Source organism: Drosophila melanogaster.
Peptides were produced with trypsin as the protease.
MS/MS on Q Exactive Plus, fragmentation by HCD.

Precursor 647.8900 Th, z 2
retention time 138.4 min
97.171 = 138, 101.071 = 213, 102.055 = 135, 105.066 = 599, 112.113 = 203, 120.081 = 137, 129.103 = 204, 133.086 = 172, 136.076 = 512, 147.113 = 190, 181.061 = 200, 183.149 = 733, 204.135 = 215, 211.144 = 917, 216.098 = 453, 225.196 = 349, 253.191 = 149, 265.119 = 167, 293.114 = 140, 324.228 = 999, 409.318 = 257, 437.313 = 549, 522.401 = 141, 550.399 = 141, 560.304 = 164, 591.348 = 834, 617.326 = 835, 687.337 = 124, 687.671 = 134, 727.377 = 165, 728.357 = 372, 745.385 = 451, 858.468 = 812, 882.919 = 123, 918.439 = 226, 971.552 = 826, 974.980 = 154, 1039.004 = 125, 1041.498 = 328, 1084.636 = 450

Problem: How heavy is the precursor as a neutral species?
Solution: (m/z − 1.00728) × 2 = 1293.765 Da.

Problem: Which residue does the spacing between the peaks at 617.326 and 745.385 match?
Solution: That is a gap of 128.059, so it matches glutamine (Q) (residue mass 128.059).

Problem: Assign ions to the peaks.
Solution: immonium Q 101.071 | y1-H2O+ 129.103 | y1+ 147.113 | a2+ 183.149 | y2+ 204.135 | b2+ 211.144 | internal SAG 216.098 | b3+ 324.228 | a4+ 409.318 | b4+ 437.313 | a5+ 522.401 | b5+ 550.399 | y6+ 560.304 | y12++ 591.348 | y7+ 617.326 | y8-H2O+ 727.377 | y8-NH3+ 728.357 | y8+ 745.385 | y9+ 858.468 | y10+ 971.552 | y11+ 1084.636

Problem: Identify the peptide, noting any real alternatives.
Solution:
* LPILLQGPTSAGK (secure)

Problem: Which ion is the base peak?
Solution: What appears at m/z 324.228 is b3+, namely the first 3 residues (LPI), charge 1+.